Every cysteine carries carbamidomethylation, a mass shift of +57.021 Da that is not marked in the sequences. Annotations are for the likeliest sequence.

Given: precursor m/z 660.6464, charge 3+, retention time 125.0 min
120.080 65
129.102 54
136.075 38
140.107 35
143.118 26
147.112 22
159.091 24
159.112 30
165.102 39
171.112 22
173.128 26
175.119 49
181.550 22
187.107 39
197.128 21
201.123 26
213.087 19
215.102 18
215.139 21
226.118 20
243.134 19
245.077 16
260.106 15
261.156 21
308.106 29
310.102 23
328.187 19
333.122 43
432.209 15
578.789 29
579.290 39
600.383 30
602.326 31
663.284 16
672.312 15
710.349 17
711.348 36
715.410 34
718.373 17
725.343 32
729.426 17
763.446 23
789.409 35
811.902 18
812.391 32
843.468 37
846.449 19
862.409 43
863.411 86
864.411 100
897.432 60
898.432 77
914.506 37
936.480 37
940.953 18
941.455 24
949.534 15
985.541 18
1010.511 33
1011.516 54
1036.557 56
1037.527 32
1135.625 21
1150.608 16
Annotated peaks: 147.112 y1 +K, 261.156 y2 +N, 602.326 y5 +NVQ, 715.410 y6 +L, 846.449 y7 +M, 663.284 b5, 129.102 y1-H2O
Potential peptides:
  MSMK[Propionyl]EVDEQMLNVQNK, probability 0.40
  something else, probability 0.60

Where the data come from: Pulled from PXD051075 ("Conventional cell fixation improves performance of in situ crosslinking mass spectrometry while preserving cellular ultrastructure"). Species in the dataset: Escherichia coli and Homo sapiens. Experimental condition: strain: A549; material: cells; treatment: no fixation; dose: 1 mM labeling reagent; time: 30 min labeling; medium: Ham's F-12K with 10% FBS. Digestion of the proteins employed trypsin. Spectra from Orbitrap Eclipse, fragmentation method HCD.